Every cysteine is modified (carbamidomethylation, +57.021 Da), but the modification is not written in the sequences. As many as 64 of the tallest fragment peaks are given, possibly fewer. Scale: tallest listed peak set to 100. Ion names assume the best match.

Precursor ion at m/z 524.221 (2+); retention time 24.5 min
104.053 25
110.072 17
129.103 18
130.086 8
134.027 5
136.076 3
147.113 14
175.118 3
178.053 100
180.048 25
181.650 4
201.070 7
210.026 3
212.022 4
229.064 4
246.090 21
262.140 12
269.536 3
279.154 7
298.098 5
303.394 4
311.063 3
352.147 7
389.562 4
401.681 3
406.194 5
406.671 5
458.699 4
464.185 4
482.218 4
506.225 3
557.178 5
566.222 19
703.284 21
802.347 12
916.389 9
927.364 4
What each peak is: 147.113 is y1; 262.140 is y2; 406.194 is y4; 566.222 is y5; 703.284 is y6; 352.147 is y6^2; 802.347 is y7; 401.681 is y7^2; 916.389 is y8; 458.699 is y8^2; 246.090 is b2; 482.218 is b4; 129.103 is y1-H2O; 130.086 is y1-NH3; 229.064 is b2-NH3; 298.098 is internal HC; 104.053 is M immonium; 110.072 is H immonium
ID: MNVHCGSDK
Probability correct: 99%
Close rivals: none
Modifications: only the fixed ones; Chemical formula: C40H66N14O15S2; Calculated monoisotopic mass: 1046.4273 Da; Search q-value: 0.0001; Neutral mass: 1046.427 Da; Order not shown by the fragments: G6-S7

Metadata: The protease here was trypsin. Instrument used: Q Exactive. Fragmentation used: HCD.